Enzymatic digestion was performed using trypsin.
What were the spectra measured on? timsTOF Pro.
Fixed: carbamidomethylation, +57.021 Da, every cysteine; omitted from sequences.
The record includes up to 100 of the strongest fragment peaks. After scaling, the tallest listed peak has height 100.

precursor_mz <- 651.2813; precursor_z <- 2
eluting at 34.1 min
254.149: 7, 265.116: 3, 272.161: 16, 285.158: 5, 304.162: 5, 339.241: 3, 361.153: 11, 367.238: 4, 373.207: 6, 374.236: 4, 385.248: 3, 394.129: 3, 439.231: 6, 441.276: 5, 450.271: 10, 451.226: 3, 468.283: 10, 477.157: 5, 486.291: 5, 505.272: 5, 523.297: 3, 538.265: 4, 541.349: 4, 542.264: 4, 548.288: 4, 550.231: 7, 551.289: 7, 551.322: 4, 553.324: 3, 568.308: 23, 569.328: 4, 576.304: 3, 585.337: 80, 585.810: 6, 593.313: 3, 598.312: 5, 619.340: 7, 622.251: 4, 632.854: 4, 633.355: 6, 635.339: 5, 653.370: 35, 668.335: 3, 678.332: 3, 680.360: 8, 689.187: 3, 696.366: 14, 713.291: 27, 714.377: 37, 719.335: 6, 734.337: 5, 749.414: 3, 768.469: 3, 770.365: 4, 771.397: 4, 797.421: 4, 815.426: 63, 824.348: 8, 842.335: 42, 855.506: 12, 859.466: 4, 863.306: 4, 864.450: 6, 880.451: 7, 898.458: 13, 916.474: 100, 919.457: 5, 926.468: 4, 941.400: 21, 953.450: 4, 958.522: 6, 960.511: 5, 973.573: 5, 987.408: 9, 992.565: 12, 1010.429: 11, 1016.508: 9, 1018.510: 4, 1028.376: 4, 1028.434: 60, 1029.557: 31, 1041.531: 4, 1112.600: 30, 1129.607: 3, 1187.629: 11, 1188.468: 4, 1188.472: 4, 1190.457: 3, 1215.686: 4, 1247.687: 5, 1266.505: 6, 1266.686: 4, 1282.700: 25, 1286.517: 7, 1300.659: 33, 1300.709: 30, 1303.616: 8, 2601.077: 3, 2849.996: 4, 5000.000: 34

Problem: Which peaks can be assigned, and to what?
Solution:
304.162 → y2
361.153 → b3
550.231 → y4
713.291 → y5
842.335 → y6
941.400 → y7
1010.429 → y8-H2O
1028.434 → y8
1188.468 → y9

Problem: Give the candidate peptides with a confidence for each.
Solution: LCSVEYMDER
Reliability: firm, 99%
Other possibilities: -

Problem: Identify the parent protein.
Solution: Uncharacterized protein (EDS130_LOCUS27576, A0A814ZCC7, Adineta ricciae), residues 119 to 128; the same sequence is also encoded elsewhere (other genes: 5).

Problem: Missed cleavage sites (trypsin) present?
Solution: None present.